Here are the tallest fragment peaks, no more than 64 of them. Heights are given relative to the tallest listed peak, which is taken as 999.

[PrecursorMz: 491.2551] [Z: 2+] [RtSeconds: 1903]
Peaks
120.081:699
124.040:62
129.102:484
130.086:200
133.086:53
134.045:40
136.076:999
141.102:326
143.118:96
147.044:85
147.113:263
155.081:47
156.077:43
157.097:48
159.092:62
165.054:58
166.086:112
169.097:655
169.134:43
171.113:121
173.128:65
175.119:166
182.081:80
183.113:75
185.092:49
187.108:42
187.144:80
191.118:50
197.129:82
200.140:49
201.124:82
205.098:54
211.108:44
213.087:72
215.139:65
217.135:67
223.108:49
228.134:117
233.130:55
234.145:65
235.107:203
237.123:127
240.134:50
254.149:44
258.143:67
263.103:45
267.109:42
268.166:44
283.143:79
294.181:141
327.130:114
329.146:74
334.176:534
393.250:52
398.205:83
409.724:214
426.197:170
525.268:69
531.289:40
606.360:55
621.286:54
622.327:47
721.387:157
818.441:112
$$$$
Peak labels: 147.113 y(1) +K; 294.181 y(2) +F; 393.250 y(3) +V; 606.360 y(5) +NV; 721.387 y(6) +D; 818.441 y(7) +P; 409.724 y(7)++; 129.102 y(1)-H2O; 130.086 y(1)-NH3; 233.130 a(2); 327.130 int. PDN; 329.146 int. DNV; 426.197 int. PDNV; 525.268 int. PDNVV; 120.081 imm. F; 136.076 imm. Y
Rank 1: YPDNVVFK
Conf.: 99%
Other contenders: nothing close
PTMs: none
Elemental formula: C47H68N10O13
Explained intensity: 45%
Bonds covered: 6 of 7
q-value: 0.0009
Neutral mass: 980.496 Da
Peptide ends: one end was not made by the enzyme

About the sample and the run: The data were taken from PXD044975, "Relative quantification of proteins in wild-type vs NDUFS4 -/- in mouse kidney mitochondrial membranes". Sample origin: Mus musculus. Conditions of this sample: material: kidney mitochondrial membranes; genotype: Ndufs4 knockout (-/-); health: Leigh syndrome model; time: age 4-5 weeks. Enzyme: trypsin. Run on Q Exactive HF, fragmented with HCD.